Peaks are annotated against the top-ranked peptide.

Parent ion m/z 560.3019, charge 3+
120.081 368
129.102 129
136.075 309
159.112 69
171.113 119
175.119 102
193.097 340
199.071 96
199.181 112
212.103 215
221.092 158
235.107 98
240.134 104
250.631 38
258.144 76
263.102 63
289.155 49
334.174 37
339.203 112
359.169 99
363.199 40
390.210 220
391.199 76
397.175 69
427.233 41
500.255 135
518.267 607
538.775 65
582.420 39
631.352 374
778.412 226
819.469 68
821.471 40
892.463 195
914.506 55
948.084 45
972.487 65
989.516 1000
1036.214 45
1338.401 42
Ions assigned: 175.119 y1, 390.210 y3, 518.267 y4, 631.352 y5, 892.463 y7, 989.516 y8, 221.092 b2, 334.174 b3, 391.199 b4, 500.255 y4-18, 250.631 y4-18(2+), 972.487 y8-17, 193.097 a2, 363.199 a4, 171.113 internal-IG, 212.103 internal-PN, 240.134 internal-GLS-18, 258.144 internal-GLS, 359.169 internal-PNF, 120.081 imm(F), 136.075 imm(Y)
Suggested sequence: GYIGLSVPNFIQTNR (confidence 0.99)
Modified residues: none
Formula: C76H119N21O22
Precursor mass error: +0.0 ppm
Backbone bonds with an ion: 9 of 14
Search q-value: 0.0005
Protein: Type IX secretion system membrane protein PorP/SprF (Fjoh_3951, A5FCV6)
Species: Flavobacterium johnsoniae
Observed mass: 1677.884 Da

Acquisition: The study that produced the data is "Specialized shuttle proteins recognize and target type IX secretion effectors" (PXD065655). Organism(s): Flavobacterium johnsoniae. Conditions of this sample: strain: CJ1827 (streptomycin-resistant derivative of ATCC 17061); material: cell lysate; medium: Casitone Yeast Extract (CYE); extract: anti-GFP co-immunoprecipitation after DSSO cross-linking. The protein sample was treated with trypsin for digestion. The measurements were made on Q Exactive Plus. Processing: isotope clusters collapsed and converted to charge 1; other peaks left as measured.